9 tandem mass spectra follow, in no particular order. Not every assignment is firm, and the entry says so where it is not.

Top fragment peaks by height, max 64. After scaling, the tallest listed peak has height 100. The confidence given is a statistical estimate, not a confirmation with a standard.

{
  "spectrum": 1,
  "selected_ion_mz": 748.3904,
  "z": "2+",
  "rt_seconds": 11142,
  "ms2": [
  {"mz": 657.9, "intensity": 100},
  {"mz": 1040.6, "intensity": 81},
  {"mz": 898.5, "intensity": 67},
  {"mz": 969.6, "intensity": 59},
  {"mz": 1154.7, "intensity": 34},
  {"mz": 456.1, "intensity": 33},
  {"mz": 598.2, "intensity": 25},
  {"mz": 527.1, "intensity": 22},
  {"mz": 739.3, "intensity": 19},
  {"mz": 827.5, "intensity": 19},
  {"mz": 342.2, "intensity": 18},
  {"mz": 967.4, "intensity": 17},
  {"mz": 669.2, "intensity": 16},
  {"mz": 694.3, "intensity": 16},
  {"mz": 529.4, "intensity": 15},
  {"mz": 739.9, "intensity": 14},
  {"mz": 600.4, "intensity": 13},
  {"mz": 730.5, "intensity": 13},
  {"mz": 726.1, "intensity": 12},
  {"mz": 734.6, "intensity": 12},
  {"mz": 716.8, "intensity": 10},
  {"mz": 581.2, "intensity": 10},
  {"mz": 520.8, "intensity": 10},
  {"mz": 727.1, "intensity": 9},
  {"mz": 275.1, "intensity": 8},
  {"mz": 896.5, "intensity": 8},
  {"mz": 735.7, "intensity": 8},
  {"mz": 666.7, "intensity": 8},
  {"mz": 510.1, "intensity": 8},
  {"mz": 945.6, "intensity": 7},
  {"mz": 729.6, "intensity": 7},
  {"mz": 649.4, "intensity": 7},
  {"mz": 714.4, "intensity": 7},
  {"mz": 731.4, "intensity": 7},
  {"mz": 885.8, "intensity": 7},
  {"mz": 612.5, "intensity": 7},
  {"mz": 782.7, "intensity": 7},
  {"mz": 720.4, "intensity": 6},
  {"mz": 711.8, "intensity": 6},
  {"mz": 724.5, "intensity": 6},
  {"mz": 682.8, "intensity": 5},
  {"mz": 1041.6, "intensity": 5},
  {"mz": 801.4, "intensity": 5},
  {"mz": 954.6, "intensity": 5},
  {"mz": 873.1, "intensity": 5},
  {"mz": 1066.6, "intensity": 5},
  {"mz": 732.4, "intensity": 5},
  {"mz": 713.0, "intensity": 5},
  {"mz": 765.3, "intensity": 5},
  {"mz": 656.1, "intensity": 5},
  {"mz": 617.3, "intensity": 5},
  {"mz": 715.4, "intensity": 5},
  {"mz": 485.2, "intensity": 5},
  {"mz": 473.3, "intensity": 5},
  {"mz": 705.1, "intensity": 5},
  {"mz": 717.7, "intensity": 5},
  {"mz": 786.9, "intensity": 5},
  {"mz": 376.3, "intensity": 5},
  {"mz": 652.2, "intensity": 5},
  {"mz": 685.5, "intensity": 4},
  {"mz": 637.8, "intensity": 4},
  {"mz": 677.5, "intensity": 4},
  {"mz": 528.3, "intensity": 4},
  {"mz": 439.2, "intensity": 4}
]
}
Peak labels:
- y2, 342.2
- y3, 456.1
- y4, 527.1
- y5, 598.2
- y6, 669.2
- y8, 896.5
- y9, 967.4
- y10, 1066.6
- b3, 529.4
- b4, 600.4
- b5, 714.4
- b6, 827.5
- b7, 898.5
- b8, 969.6
- b9, 1040.6
- b10, 1154.7
- y4-NH3, 510.1
- y5-NH3, 581.2
- y6-NH3, 652.2
- y7-NH3, 765.3
- prec-H2O++, 739.3
- y4 M+1, 528.3
- b9 M+1, 1041.6
Peptide call: [+229.1629]-SLVANLAAANC[+57.0215]Y
Conf.: confident, 99%

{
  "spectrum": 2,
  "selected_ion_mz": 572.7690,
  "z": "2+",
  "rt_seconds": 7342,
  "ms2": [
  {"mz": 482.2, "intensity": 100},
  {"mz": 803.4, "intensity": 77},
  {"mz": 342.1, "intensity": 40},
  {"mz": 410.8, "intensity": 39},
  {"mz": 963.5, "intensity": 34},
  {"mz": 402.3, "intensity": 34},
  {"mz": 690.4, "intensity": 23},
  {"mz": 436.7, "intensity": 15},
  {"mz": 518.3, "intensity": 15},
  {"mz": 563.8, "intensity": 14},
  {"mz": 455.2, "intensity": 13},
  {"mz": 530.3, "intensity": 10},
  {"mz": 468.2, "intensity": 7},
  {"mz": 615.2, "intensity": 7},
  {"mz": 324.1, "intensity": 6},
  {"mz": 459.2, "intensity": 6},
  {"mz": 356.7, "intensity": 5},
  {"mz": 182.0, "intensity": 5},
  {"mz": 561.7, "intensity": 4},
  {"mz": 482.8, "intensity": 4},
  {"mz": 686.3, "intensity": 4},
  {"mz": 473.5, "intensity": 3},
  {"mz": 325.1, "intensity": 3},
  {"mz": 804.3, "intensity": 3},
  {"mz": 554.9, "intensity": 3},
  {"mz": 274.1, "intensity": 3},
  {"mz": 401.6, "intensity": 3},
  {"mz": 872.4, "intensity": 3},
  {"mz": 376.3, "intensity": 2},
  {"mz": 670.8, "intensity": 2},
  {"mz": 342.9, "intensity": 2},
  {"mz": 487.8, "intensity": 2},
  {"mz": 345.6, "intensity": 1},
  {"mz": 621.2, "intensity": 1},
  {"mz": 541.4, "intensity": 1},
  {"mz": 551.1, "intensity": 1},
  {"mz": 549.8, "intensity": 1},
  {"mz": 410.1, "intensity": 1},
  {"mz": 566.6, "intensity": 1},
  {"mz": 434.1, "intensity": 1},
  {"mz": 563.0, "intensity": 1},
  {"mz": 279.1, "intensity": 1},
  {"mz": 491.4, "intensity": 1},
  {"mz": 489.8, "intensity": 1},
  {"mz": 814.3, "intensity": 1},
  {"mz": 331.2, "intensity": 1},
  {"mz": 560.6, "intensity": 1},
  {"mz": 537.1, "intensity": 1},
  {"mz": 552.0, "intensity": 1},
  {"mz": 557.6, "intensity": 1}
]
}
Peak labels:
- y1, 182.0
- y2, 342.1
- y3, 455.2
- y4, 615.2
- y5, 686.3
- b2, 459.2
- b3, 530.3
- b4, 690.4
- b5, 803.4
- b6, 963.5
- y2-H2O, 324.1
- prec-H2O++, 563.8
- b5 M+1, 804.3
Peptide call: [+229.1629]-TQAC[+57.0215]LC[+57.0215]Y
Conf.: confident, 99%

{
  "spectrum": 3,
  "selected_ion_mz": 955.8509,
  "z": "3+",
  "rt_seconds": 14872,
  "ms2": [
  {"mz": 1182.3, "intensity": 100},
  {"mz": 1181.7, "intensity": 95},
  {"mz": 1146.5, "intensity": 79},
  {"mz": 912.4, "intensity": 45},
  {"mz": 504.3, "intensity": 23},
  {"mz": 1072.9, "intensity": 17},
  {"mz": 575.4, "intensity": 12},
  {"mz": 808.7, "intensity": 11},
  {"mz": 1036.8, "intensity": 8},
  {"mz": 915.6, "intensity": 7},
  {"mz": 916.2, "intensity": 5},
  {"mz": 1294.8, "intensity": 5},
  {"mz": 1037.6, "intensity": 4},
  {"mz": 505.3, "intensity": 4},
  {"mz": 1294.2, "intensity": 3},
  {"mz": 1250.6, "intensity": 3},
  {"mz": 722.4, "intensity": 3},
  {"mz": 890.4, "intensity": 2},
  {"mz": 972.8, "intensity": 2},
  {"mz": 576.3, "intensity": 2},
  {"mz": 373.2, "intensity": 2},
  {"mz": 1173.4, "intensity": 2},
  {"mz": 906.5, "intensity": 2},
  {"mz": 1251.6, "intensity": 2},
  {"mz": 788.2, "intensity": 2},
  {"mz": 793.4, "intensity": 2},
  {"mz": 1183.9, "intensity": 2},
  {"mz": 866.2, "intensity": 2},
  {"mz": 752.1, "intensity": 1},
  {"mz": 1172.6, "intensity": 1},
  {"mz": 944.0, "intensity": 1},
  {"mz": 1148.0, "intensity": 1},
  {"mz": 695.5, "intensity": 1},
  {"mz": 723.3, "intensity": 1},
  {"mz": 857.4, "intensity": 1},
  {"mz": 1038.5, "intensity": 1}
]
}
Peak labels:
- y4, 504.3
- y5, 575.4
- y6, 722.4
- y11, 1250.6
- b11++, 808.7
- b13++, 915.6
- b14++, 972.8
- b15++, 1036.8
- b16++, 1072.9
- b17++, 1146.5
- b18++, 1181.7
- b20++, 1294.2
- y4 M+1, 505.3
- y5 M+1, 576.3
- y6 M+1, 723.3
- y11 M+1, 1251.6
Peptide call: [+229.1629]-AGLSLK[+229.1629]DMDLIDVNEAFAPQFL
Conf.: confident, 99%

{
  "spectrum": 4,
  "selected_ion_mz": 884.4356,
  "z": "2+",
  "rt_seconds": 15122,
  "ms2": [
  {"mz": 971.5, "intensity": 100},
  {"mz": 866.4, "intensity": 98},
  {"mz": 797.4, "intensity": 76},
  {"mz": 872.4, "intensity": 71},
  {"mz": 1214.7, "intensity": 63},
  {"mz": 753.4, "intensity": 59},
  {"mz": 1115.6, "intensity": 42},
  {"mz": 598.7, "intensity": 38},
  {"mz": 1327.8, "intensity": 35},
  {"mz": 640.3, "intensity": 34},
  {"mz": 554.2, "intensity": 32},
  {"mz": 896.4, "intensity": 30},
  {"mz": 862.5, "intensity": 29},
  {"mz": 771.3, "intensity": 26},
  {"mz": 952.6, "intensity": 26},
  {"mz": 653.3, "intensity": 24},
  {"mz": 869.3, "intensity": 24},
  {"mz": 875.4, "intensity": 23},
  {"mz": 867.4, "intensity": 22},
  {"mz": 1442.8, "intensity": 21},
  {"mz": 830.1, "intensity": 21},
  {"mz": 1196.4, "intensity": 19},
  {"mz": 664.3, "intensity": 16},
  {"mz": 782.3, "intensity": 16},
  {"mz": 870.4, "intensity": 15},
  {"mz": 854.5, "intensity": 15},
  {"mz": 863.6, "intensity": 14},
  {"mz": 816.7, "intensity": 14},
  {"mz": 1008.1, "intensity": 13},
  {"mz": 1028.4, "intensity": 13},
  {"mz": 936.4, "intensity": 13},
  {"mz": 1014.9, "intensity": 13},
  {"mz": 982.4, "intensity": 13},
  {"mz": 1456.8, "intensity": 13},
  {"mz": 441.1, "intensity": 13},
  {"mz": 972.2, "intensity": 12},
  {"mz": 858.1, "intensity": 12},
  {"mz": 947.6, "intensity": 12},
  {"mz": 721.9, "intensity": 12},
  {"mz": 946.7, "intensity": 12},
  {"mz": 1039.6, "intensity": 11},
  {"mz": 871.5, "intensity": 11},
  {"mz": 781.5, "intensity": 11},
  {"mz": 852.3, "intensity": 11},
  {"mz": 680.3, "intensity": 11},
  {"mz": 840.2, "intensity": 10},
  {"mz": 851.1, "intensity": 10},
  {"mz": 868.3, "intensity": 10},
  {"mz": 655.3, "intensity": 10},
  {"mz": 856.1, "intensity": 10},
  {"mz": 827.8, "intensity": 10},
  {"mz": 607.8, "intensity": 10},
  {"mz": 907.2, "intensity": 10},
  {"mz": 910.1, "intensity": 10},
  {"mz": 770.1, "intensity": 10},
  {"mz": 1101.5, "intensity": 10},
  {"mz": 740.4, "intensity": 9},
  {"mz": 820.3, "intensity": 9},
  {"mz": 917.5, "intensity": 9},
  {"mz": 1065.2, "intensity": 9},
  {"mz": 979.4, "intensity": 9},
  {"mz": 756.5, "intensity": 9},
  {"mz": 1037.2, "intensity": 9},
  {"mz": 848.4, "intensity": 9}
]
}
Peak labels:
- y3, 441.1
- y4, 554.2
- y5, 653.3
- y6, 740.4
- y7, 797.4
- y8, 896.4
- b6, 872.4
- b7, 971.5
- b8, 1028.4
- b9, 1115.6
- b10, 1214.7
- b11, 1327.8
- b12, 1442.8
- b4-H2O, 640.3
- b6-H2O, 854.5
- prec-H2O++, 875.4
Peptide call: [+229.1629]-ELADDVVGSVLDC[+57.0215]F
Conf.: confident, 99%

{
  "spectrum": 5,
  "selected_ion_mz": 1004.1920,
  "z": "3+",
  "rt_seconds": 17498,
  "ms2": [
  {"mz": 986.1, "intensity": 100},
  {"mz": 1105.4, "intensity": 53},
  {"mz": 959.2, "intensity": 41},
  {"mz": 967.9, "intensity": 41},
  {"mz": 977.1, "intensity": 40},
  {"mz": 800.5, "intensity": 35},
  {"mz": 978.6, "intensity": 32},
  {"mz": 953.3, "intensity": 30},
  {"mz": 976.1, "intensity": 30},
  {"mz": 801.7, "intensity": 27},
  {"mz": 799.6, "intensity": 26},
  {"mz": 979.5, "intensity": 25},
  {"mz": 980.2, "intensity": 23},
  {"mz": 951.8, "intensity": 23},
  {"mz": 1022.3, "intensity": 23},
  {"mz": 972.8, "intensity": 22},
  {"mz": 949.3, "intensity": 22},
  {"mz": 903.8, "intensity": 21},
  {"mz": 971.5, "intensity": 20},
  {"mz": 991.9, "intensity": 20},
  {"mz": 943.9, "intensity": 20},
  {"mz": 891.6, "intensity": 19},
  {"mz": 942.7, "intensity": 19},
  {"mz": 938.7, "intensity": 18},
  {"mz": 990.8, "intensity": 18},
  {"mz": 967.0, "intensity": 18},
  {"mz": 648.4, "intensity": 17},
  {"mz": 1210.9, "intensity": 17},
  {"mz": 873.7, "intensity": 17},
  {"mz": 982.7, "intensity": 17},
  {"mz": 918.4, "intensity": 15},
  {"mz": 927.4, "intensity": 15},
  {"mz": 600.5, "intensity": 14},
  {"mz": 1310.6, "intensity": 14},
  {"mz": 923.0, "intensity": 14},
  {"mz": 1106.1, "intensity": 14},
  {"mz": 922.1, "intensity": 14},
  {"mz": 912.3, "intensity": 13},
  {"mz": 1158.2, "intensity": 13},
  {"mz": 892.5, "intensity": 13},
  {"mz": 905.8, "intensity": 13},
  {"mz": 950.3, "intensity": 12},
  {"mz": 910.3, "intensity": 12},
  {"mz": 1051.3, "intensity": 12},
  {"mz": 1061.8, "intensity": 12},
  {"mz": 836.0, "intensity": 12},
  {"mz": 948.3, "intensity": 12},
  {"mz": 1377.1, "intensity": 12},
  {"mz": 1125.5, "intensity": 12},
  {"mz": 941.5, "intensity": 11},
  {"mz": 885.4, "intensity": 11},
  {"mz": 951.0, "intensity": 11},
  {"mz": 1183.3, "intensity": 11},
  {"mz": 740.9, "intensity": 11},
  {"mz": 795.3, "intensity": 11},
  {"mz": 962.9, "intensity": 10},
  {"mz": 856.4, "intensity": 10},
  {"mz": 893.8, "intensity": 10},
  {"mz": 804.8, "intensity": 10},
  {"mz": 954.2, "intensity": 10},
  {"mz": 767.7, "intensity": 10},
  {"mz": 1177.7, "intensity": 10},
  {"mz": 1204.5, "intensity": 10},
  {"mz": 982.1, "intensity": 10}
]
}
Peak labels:
- y4, 648.4
- y6, 891.6
- y7, 978.6
- y16++, 912.3
- y20++, 1106.1
- b4, 600.5
- b6, 800.5
- b23++, 1210.9
- y6 M+1, 892.5
- y7 M+1, 979.5
Peptide call: [+229.1629]-VASISLPTSCASAGTQCLISGWGNTK[+229.1629]
Conf.: leaning, 70%

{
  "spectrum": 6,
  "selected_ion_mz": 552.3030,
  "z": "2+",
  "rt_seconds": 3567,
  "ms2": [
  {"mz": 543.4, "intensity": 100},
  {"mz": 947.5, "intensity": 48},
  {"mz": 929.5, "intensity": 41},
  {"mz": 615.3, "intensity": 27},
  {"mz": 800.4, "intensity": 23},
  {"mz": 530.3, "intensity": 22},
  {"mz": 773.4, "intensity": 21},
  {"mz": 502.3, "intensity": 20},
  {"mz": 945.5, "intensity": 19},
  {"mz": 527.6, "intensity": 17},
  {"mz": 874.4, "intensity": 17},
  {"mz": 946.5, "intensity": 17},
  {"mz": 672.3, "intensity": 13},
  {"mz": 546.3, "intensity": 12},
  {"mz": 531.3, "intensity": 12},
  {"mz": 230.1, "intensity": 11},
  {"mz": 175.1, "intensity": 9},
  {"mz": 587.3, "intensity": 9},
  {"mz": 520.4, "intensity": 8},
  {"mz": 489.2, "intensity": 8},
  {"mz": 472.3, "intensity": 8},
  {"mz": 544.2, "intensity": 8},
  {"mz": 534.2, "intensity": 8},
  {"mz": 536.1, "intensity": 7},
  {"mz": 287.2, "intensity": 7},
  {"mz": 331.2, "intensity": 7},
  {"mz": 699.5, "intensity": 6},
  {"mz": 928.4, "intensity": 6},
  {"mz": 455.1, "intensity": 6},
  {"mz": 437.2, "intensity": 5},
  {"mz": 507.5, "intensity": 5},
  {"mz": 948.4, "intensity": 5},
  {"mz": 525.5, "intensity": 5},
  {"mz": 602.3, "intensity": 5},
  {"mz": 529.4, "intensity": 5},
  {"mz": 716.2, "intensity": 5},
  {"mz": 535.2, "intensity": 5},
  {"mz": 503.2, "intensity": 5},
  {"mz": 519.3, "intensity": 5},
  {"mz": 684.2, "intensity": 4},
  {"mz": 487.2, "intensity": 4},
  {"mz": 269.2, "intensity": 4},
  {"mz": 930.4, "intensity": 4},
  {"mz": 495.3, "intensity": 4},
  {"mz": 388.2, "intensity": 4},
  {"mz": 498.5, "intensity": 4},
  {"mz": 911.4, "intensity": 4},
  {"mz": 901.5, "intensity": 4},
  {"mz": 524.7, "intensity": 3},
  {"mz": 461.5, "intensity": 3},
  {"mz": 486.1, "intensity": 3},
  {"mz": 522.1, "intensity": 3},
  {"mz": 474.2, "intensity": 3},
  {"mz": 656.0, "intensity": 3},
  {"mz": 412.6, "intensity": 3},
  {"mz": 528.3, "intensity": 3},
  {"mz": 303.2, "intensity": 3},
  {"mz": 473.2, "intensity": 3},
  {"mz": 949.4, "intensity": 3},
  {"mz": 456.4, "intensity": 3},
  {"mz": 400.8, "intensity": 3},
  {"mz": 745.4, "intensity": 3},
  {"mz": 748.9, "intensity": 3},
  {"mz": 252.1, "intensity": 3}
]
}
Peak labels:
- y1, 175.1
- y4, 489.2
- y5, 602.3
- y7, 773.4
- b1, 331.2
- b2, 388.2
- b3, 502.3
- b4, 615.3
- b5, 672.3
- b6, 800.4
- b7, 929.5
- y4-NH3, 472.3
- b7-H2O, 911.4
- a1, 303.2
- a7, 901.5
- prec-H2O++, 543.4
- y4-NH3 M+1, 473.2
- b3 M+1, 503.2
- b7 M+1, 930.4
Peptide call: [+229.1629]-TGNIGQER
Conf.: confident, 99%

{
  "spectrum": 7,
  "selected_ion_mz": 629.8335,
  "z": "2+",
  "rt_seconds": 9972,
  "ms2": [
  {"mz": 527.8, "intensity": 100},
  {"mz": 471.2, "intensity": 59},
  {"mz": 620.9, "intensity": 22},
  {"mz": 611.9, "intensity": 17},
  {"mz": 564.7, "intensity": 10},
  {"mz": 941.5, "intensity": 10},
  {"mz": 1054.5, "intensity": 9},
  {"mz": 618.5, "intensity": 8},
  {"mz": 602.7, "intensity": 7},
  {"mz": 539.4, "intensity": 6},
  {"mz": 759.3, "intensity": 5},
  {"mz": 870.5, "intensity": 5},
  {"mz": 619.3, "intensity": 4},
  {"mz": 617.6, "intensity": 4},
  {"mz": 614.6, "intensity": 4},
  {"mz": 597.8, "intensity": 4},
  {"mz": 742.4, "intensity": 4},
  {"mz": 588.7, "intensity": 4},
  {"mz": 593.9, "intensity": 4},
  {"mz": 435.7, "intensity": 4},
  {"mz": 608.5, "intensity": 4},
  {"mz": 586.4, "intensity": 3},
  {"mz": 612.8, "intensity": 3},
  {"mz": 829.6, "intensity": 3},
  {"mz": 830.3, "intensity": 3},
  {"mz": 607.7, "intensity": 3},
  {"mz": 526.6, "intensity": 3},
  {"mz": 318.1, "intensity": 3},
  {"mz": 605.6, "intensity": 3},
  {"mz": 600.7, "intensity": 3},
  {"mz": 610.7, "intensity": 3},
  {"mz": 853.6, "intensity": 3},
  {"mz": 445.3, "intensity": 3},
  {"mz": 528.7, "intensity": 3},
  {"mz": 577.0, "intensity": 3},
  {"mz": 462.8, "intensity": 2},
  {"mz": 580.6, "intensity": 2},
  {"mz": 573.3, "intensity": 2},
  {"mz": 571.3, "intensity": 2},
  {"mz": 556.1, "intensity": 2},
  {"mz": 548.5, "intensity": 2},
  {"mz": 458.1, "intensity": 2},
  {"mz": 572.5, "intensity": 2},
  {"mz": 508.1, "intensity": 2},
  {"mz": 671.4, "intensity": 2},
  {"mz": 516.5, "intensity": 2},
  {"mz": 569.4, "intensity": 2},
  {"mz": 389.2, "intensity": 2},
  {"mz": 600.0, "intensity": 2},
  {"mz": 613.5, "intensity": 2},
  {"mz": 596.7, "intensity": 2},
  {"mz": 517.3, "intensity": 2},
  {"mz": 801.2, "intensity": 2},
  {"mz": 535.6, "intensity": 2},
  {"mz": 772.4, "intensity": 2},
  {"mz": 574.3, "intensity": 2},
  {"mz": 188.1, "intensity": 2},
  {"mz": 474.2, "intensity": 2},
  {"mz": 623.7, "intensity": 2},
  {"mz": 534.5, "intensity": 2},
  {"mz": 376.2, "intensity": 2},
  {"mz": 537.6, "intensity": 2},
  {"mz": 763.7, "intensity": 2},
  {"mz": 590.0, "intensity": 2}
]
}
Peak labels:
- y3, 389.2
- b2, 445.3
- b4, 671.4
- b5, 742.4
- b6, 870.5
- b7, 941.5
- b8, 1054.5
- prec-H2O++, 620.9
Peptide call: [+229.1629]-TNPEAQALW
Conf.: fairly confident, 90%

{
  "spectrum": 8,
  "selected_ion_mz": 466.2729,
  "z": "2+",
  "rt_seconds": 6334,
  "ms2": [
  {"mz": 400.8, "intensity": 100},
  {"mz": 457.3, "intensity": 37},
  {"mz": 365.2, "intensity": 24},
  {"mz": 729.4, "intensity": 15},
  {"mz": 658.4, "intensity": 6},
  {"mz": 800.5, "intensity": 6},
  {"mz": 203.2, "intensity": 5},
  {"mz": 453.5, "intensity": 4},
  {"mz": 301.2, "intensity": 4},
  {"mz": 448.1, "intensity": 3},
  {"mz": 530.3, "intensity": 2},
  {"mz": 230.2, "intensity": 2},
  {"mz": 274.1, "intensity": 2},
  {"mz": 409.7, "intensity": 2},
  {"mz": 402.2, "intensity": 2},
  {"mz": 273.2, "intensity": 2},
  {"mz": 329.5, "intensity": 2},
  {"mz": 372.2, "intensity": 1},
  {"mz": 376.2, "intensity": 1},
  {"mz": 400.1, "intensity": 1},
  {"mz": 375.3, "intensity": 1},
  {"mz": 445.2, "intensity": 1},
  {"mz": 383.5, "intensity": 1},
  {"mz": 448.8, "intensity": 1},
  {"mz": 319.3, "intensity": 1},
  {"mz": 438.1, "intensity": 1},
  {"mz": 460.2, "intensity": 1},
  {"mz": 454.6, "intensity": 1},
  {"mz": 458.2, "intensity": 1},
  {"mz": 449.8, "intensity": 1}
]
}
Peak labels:
- y2, 203.2
- y3, 274.1
- b5, 658.4
- b6, 729.4
- b7, 800.5
- prec-H2O++, 457.3
Peptide call: [+229.1629]-TAQGAAAL
Conf.: confident, 99%

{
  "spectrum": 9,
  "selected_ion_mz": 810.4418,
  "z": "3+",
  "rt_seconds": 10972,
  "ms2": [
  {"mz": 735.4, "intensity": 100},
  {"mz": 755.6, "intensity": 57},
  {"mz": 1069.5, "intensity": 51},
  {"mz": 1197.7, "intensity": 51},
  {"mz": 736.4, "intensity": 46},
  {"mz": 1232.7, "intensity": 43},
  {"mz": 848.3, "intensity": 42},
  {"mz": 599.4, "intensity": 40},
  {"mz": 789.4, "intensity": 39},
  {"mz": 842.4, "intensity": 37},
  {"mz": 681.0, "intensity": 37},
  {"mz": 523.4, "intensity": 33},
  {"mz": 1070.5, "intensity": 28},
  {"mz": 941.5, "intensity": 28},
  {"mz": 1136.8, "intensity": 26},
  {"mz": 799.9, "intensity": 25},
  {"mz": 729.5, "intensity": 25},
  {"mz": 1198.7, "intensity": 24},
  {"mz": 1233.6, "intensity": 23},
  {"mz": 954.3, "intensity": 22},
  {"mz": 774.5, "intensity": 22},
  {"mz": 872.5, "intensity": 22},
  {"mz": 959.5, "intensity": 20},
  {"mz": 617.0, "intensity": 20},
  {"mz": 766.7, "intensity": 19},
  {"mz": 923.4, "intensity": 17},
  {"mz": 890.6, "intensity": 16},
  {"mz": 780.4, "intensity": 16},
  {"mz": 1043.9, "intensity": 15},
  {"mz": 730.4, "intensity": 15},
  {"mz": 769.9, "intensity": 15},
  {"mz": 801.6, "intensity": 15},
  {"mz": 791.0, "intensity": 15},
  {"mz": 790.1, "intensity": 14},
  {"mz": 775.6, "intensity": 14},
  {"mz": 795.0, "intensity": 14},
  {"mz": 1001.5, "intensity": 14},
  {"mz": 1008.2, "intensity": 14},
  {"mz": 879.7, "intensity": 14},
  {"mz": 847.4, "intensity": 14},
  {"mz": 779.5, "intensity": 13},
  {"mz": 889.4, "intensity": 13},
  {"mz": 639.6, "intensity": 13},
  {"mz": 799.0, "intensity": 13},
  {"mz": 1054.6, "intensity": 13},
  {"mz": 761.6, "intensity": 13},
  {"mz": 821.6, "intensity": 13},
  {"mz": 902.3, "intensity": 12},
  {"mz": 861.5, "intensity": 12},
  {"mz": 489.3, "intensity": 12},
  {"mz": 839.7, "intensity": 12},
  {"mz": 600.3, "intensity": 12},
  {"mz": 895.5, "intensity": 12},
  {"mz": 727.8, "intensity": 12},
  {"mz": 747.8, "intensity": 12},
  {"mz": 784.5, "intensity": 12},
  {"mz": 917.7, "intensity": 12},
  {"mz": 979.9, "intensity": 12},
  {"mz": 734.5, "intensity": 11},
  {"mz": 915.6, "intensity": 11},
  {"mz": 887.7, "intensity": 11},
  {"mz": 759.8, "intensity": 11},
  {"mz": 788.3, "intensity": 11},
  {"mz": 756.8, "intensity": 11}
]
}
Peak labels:
- y2, 523.4
- y4, 735.4
- y5, 872.5
- y6, 1001.5
- y8, 1197.7
- y8++, 599.4
- y9++, 681.0
- y13++, 915.6
- b5, 842.4
- b6, 941.5
- b7, 1069.5
- b8, 1232.7
- b8++, 617.0
- b11++, 779.5
- b12++, 848.3
- b15+++, 755.6
- y4 M+1, 736.4
- b7 M+1, 1070.5
- y8 M+1, 1198.7
- b8 M+1, 1233.6
Peptide call: [+229.1629]-ELQELVQYPVEHPDK[+229.1629]F
Conf.: confident, 99%

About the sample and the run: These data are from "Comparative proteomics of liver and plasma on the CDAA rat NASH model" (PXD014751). Sample from Rattus norvegicus. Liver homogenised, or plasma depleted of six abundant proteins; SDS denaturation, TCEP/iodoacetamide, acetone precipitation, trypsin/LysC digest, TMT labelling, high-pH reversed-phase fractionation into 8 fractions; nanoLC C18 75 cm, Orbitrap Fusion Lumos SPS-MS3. Conditions of this sample: strain: Han Wistar (RjHan:WI); time: 12 weeks on diet; diet: CDAA and CSAA animals mixed in one TMT plex. The digestion used trypsin. Instrument and fragmentation method: Orbitrap Fusion Lumos, CID. Expect fragment mass errors of up to 0.5 m/z.